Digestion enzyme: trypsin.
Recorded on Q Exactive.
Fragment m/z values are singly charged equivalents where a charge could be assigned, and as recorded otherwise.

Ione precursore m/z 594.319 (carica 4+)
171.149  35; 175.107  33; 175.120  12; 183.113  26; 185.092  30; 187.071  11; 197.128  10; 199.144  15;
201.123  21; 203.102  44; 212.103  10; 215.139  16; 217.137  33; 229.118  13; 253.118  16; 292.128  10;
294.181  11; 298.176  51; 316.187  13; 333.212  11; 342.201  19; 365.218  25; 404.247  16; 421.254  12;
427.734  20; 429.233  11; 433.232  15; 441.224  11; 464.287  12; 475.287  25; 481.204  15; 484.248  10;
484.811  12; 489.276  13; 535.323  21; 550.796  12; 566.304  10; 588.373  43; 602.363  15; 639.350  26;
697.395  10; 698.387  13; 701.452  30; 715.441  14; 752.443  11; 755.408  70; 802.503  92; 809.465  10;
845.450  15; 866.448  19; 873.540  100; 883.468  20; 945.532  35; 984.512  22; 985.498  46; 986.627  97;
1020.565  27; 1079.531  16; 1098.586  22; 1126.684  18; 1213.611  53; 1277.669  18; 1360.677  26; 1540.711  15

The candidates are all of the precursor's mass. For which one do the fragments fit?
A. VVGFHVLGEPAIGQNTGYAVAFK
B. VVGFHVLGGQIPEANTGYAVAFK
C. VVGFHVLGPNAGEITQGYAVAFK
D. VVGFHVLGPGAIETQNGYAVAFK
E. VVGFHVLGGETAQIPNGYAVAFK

C, VVGFHVLGPNAGEITQGYAVAFK.

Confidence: 99%
What each peak is: 171.149 = a2 | 183.113 = y3++ | 199.144 = b2 | 292.128 = internal-GYA | 294.181 = y2 | 365.218 = y3 | 441.224 = internal-VGFH | 464.287 = y4 | 484.248 = y9-NH3++ | 535.323 = y5 | 566.304 = b12-NH3++ | 698.387 = y6 | 752.443 = b7 | 755.408 = y7 | 809.465 = b8 | 866.448 = y8-NH3 | 883.468 = y8 | 984.512 = y9 | 1020.565 = b10 | 1277.669 = b13